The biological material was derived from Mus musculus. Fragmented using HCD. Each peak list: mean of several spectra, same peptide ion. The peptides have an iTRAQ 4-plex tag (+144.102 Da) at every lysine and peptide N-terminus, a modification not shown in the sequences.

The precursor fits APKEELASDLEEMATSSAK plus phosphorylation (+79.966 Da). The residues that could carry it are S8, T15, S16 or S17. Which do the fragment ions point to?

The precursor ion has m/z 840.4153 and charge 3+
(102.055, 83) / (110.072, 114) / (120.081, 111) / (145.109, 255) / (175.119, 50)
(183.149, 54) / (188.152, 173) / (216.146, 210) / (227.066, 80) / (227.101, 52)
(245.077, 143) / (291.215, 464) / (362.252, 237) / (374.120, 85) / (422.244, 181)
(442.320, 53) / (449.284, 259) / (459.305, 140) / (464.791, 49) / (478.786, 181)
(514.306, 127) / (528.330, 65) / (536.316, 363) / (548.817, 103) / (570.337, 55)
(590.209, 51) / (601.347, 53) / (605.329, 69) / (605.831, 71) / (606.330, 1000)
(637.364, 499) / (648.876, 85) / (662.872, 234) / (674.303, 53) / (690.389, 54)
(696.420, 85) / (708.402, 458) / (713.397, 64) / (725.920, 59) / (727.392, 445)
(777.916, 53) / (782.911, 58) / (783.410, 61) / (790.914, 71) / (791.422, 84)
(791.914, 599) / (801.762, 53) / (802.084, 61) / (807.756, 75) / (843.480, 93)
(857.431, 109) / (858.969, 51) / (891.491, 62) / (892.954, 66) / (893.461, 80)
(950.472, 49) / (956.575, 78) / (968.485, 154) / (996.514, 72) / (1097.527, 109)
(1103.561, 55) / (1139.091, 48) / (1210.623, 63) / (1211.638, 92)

The position is S8, as in APKEELAS[Phospho]DLEEMATSSAK. The evidence from y5 at 637.364, y6 at 708.402 and y8 at 968.485 fits S8 and not T15. Evidence: y4 at 536.316, y5 at 637.364 and y6 at 708.402. Fits S8. Does not fit S16. The ions y4 at 536.316, y5 at 637.364 and y6 at 708.402 fit S8 and not S17.

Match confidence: near certain
Fragment ions: b9-98(2+) at 606.330 | b12-98(2+) at 791.914 | y5 at 637.364 | y1 at 291.215 | y6 at 708.402 | b11-98(2+) at 727.392 | y4 at 536.316 | y3 at 449.284 | intact tag at 145.109 | y2 at 362.252 | b10-98(2+) at 662.872 | b1 at 216.146 | b5(2+) at 422.244 | b6(2+) at 478.786 | a1 at 188.152 | y8 at 968.485 | b7(2+) at 514.306 | y9 at 1097.527 | b13-98(2+) at 857.431 | b8-98(2+) at 548.817 | b5 at 843.480 | imm(E) at 102.055 | b14-98(2+) M+1 at 893.461 | b6 at 956.575 | precursor-98(3+) at 807.756 | b14-98(2+) at 892.954 | y18-98(2+) at 1103.561 | y6-18 at 690.389 | y8-18 at 950.472